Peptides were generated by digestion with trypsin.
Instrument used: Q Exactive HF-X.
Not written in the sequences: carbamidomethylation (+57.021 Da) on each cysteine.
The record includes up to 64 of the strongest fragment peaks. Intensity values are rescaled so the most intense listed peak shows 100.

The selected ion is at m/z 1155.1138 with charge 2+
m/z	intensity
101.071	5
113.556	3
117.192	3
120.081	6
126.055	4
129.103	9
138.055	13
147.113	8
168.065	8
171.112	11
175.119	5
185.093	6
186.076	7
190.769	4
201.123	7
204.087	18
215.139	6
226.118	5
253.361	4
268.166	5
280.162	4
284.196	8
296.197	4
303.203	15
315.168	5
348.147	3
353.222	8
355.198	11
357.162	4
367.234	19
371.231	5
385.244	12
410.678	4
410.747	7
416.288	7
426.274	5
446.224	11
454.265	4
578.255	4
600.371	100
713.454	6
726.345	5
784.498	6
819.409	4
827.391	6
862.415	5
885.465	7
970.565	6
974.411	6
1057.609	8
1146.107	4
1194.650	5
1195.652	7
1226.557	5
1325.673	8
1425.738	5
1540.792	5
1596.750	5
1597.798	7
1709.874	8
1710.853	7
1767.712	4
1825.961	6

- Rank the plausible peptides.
  VAITVNTADVMHSWAIPSLGVK
Match probability: 99%

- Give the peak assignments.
  y1+ (147.113), y3+ (303.203), y4+ (416.288), y6+ (600.371), y7+ (713.454), y8+ (784.498), y9+ (970.565), y10+ (1057.609), y11+ (1194.650), y17+ (1825.961), b2+ (171.112), b3+ (284.196), b4+ (385.244), b9+ (885.465), b16+ (1709.874), y1-H2O+ (129.103), b4-H2O+ (367.234), prec-H2O++ (1146.107), PS internal (185.093), TV internal (201.123), IT internal (215.139), TVN internal (315.168), PSLG internal (355.198), PSLGV internal (454.265), y11+ M+1 (1195.652)

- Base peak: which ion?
  m/z: 600.371 | Ion: y6+ | Description: the last 6 residues (PSLGVK), charge 1+

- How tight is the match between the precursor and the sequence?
  Taking 1155.1197 as the calculated m/z, the error equals -5.1 ppm.